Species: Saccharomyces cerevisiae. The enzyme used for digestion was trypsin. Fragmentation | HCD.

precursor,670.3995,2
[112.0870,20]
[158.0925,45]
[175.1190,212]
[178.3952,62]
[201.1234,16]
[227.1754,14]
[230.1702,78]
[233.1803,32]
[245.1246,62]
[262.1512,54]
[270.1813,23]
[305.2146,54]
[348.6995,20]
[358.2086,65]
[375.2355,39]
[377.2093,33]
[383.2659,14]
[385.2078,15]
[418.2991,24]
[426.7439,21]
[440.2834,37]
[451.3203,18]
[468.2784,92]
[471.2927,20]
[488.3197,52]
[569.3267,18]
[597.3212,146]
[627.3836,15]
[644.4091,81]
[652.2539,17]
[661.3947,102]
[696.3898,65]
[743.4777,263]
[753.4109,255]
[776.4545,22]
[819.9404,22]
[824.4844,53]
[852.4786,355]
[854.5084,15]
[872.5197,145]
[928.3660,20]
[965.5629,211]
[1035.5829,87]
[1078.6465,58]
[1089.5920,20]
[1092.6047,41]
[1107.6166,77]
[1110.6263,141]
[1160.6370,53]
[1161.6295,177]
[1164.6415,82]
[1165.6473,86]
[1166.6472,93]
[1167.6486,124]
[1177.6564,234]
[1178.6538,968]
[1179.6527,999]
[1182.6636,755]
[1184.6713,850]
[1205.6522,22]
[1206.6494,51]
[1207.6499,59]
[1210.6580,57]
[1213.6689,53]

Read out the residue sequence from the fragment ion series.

In neutral form, the 2+ precursor at m/z 670.3995 has a mass of 1338.784 Da.

y series, read from the C-terminus, starting from water plus a proton (19.018):
y1 175.1190: +156.1012 = R
y2 262.1512: +87.0322 = S
y3 375.2355: +113.0843 = L/I
y4 488.3197: +113.0842 = L/I
y? 644.4091: +156.0894 = tentatively R, or G + V, order unknown
y? 743.4777: +99.0686 = V
y? 872.5197: +129.0420 = E
Delta (MH+ - last y): 467.27 = Y with the terminal +304.21

Reading from the N-terminal end, the b series starts at a proton (1.007):
b1 468.2784: +467.2711 = Y with the terminal +304.21
b2 597.3212: +129.0428 = E
b3 696.3898: +99.0686 = V
b4 753.4109: +57.0211 = G
b5 852.4786: +99.0677 = V
b6 965.5629: +113.0843 = L/I
b7 1078.6465: +113.0836 = L/I
Gap from the last b ion to MH+ - H2O: 243.13 = tentatively R + S, order unknown

The peptide that matches is [+304.2071]-YEVGVLLSR, with a calculated mass of 1338.783 Da. Caveat: nothing in these steps tells L from I.

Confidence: firm
Explained peaks: 175.12 (y1) | 262.15 (y2) | 375.24 (y3) | 488.32 (y4) | 644.41 (y6) | 743.48 (y7) | 872.52 (y8) | 468.28 (b1) | 597.32 (b2) | 696.39 (b3) | 753.41 (b4) | 852.48 (b5) | 965.56 (b6) | 1078.65 (b7) | 158.09 (y1-NH3) | 245.12 (y2-NH3) | 358.21 (y3-NH3) | 471.29 (y4-NH3) | 627.38 (y6-NH3) | 854.51 (y8-H2O) | 440.28 (a1) | 569.33 (a2) | 824.48 (a5) | 661.39 (precursor-H2O++) | 270.18 (internal GVL) | 383.27 (internal GVLL) | 385.21 (internal EVGV) | 112.09 (imm R-NH3) | 305.21 (tag ion)